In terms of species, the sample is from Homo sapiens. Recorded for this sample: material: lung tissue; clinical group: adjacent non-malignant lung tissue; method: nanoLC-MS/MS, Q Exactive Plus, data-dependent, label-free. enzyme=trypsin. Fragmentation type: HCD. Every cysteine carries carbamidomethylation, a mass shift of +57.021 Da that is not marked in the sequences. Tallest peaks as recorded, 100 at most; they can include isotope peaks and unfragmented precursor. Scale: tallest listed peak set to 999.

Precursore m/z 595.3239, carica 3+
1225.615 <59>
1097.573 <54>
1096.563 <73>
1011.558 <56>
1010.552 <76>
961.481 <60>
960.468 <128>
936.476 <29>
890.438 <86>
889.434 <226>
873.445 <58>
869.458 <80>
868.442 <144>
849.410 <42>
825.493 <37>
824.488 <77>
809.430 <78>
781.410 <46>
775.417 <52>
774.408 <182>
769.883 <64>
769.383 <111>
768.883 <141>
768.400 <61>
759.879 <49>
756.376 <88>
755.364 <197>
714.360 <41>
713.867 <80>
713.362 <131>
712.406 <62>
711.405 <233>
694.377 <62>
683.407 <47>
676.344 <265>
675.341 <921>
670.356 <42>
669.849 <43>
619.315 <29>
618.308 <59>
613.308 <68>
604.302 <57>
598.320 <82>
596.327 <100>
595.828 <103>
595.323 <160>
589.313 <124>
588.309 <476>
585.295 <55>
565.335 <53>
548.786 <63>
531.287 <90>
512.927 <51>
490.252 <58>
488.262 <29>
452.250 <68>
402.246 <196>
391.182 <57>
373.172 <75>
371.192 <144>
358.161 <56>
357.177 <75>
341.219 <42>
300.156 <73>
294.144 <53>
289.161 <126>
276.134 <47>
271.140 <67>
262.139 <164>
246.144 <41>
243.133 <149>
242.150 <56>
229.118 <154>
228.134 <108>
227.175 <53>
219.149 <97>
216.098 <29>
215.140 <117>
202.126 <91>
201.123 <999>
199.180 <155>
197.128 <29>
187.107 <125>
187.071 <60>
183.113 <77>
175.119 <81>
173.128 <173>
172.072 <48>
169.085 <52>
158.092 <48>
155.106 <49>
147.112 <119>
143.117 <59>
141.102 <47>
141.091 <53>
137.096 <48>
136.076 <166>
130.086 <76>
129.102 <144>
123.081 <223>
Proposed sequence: LEQLGGLLAN(deam)VSGELGGR
How sure: secure, 99%
Monoisotopic mass: 1782.9476 Da
Matched intensity: 43%
Cleavages seen: 13 of 17
Protein: EMILIN-1 (EMILIN1, Q9Y6C2)
Position in protein: 446-463
Taxon: Homo sapiens
Neutral mass: 1782.950 Da
Stretches of unproven order: L1-E2, L4-G6
Assignments: 675.341 (y7), 588.309 (y6), 676.344 (y7 13C), 711.405 (b7), 889.434 (y9), 402.246 (y4), 774.408 (y8), 595.323 (p+++), 243.133 (b2), 371.192 (b3), 960.468 (y10), 289.161 (y3), 589.313 (y6 13C), 215.140 (a2), 228.134 (internal LGG), 531.287 (y5), 890.438 (y9 13C), 598.320 (b6), 175.119 (y1), 824.488 (b8), 1010.552 (b10), 373.172 (internal AN(deam)VS), 357.177 (internal GELG), 300.156 (internal LAN(deam)), 694.377 (b7-NH3), 712.406 (b7 13C), 1011.558 (b10 13C), 775.417 (y8 13C), 158.092 (y1-NH3), 683.407 (a7), 341.219 (internal LGGL), 825.493 (b8 13C)